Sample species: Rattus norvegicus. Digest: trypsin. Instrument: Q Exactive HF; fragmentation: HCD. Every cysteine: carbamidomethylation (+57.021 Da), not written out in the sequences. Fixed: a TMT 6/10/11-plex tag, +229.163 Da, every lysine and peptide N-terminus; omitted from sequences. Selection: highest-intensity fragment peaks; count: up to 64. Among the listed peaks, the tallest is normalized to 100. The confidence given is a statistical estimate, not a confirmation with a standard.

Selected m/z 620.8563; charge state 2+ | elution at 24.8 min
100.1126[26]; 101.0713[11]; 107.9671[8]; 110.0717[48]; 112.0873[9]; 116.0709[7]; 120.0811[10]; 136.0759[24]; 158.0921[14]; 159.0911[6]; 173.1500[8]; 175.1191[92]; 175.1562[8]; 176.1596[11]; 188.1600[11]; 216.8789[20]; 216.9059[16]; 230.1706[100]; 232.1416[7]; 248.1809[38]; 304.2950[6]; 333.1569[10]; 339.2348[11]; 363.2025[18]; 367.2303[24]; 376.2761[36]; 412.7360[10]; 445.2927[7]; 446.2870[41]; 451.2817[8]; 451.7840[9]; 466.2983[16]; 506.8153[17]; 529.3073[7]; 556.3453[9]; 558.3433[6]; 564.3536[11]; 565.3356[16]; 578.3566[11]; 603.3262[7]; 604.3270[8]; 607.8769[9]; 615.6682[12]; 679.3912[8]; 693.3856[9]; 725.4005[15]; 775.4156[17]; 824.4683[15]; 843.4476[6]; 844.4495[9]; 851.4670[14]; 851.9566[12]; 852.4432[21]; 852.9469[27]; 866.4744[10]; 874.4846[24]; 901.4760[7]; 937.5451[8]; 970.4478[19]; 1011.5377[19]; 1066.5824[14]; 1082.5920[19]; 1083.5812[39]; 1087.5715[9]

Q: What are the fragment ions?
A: 175.1191 y1; 775.4156 y6; 874.4846 y7; 367.2303 b1; 466.2983 b2; 725.4005 b4; 363.2025 b4^2+; 824.4683 b5; 412.7360 b5^2+; 937.5451 b6; 1066.5824 b7; 158.0921 y1-17; 339.2348 a1; 101.0713 imm(Q); 110.0717 imm(H); 112.0873 imm(R-17); 230.1706 tag ion

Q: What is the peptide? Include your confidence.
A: {"HVMQVLER": "99%"}

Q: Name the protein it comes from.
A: Required for meiotic nuclear division 1 homolog (Rmnd1, E9PU34), residues 247 to 254.